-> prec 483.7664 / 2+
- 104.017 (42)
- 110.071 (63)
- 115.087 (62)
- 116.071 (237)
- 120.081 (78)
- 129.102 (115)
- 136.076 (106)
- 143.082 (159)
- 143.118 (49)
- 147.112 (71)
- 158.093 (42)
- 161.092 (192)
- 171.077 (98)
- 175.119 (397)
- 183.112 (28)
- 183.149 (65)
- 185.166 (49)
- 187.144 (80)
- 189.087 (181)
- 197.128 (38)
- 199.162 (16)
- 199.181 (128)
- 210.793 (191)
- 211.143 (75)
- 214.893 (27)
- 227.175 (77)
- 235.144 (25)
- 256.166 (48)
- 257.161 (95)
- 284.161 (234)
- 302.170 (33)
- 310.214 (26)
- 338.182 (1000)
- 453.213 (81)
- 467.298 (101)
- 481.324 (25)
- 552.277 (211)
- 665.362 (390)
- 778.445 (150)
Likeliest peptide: STIIVDYR
Estimated confidence: high
Mods: none; Formula: C43H71N11O14; Calculated monoisotopic mass: 965.5182 Da; Intensity explained: 65%; Bond coverage: 6 of 7; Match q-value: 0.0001; Species: Bacillus subtilis; Observed mass: 965.518 Da
Assigned peaks:
136.076	immonium Y
158.093	y1-NH3
161.092	a2
171.077	b2-H2O
175.119	y1
189.087	b2
199.181	internal II-CO
227.175	internal II
284.161	b3-H2O
302.170	b3
338.182	y2
453.213	y3
552.277	y4
665.362	y5
778.445	y6

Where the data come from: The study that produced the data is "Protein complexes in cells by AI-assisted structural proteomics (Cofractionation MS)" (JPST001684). The sample was sourced from Bacillus subtilis subsp. subtilis str. 168. Sample details: strain: 168. The protein sample was treated with trypsin for digestion. Instrument: Q Exactive.